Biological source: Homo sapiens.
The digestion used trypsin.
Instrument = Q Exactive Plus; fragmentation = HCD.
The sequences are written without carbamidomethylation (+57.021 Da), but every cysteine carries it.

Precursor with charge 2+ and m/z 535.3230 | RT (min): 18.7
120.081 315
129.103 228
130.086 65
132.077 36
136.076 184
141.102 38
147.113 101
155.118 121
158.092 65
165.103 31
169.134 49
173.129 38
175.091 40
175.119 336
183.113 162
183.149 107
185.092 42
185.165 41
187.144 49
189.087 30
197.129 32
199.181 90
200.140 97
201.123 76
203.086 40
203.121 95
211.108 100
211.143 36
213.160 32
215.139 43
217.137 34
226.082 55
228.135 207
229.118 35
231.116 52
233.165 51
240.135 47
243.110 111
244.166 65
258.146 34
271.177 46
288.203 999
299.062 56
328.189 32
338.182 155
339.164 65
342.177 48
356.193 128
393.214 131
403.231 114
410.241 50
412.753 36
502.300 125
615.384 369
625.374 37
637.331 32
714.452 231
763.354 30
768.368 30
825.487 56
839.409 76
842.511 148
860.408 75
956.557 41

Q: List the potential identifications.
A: LNQVLVDIR
Estimated probability: 99%

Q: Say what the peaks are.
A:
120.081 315 ?
129.103 228 ?
130.086 65 ?
132.077 36 ?
136.076 184 ?
141.102 38 ?
147.113 101 ?
155.118 121 ?
158.092 65 y1-NH3+
165.103 31 ?
169.134 49 ?
173.129 38 ?
175.091 40 ?
175.119 336 y1+
183.113 162 ?
183.149 107 ?
185.092 42 ?
185.165 41 VL-CO internal
187.144 49 ?
189.087 30 ?
197.129 32 ?
199.181 90 ?
200.140 97 a2+
201.123 76 DI-CO internal
203.086 40 ?
203.121 95 ?
211.108 100 b2-NH3+
211.143 36 ?
213.160 32 VL internal
215.139 43 ?
217.137 34 ?
226.082 55 ?
228.135 207 b2+
229.118 35 DI internal
231.116 52 ?
233.165 51 ?
240.135 47 ?
243.110 111 NQ internal
244.166 65 ?
258.146 34 ?
271.177 46 y2-NH3+
288.203 999 y2+
299.062 56 ?
328.189 32 LVD internal
338.182 155 b3-H2O+
339.164 65 b3-NH3+
342.177 48 NQV internal
356.193 128 b3+
393.214 131 ?
403.231 114 y3+
410.241 50 ?
412.753 36 y7-H2O++
502.300 125 y4+
615.384 369 y5+
625.374 37 ?
637.331 32 ?
714.452 231 y6+
763.354 30 ?
768.368 30 ?
825.487 56 y7-NH3+
839.409 76 ?
842.511 148 y7+
860.408 75 ?
956.557 41 y8+

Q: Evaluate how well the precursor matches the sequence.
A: The calculated value is m/z 535.3218, and the resulting error is +2.2 ppm.

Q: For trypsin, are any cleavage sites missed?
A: Missed sites: 0.

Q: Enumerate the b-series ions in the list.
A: b2 and b3.